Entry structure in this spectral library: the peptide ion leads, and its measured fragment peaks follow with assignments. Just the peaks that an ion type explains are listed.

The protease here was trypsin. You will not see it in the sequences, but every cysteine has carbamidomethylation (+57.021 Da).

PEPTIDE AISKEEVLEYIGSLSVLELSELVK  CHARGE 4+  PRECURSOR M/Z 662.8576
86.09;597 (immonium L/I)
246.17;148 (y2)
359.26;95 (y3)
459.20;111 (int(ELSE))
488.30;252 (y4)
573.28;190 (b10-NH3++)
575.33;533 (y5)
658.33;302 (b6)
688.41;999 (y6)
757.41;95 (b7)
799.45;219 (y7-H2O)
817.47;590 (y7)
870.48;387 (b8)
930.54;669 (y8)
999.52;794 (b9)
1029.60;156 (y9)
1116.60;147 (y20-NH3++)
1116.66;112 (y10)
1162.58;381 (b10)
1373.79;100 (y13)
Probability correct: 99%

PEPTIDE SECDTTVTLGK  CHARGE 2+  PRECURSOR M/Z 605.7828
133.05;330 (immonium C(cam))
189.09;660 (a2)
204.14;999 (y2)
418.26;529 (y4)
517.34;201 (y5)
618.40;150 (y6)
719.44;283 (y7)
834.46;205 (y8)
994.48;216 (y9)
Probability correct: 99%